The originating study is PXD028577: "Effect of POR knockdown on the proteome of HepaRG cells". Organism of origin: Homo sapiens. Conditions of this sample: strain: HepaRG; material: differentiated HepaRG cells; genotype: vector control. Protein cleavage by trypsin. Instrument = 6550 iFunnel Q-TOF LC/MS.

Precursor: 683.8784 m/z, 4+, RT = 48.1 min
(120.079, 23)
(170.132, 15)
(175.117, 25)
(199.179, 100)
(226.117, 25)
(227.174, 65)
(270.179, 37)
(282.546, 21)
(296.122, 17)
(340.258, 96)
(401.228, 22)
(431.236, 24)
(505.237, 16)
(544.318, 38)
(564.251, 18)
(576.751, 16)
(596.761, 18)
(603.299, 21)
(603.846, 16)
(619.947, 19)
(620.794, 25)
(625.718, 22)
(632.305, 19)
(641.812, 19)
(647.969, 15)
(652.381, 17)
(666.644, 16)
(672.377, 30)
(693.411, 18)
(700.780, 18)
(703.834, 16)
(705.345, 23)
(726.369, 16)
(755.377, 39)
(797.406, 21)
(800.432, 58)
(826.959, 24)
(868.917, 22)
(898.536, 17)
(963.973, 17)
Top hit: ILLIPVDGSHWLSM[Oxidation]LGAIQQLQQR
Estimated confidence: probable
Mods: oxidation on M14; Molecular formula: C123H202N34O34S; Calculated mass: 2731.4843 Da; Precursor mass error: +0.1 ppm; Intensity explained: 40%; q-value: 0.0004; Protein's organism: Homo sapiens
What each peak is:
- 175.117: y1 +R
- 431.236: y3 +QQ
- 544.318: y4 +L
- 672.377: y5 +Q
- 800.432: y6 +Q
- 227.174: b2 +IL
- 340.258: b3 +L
- 199.179: a2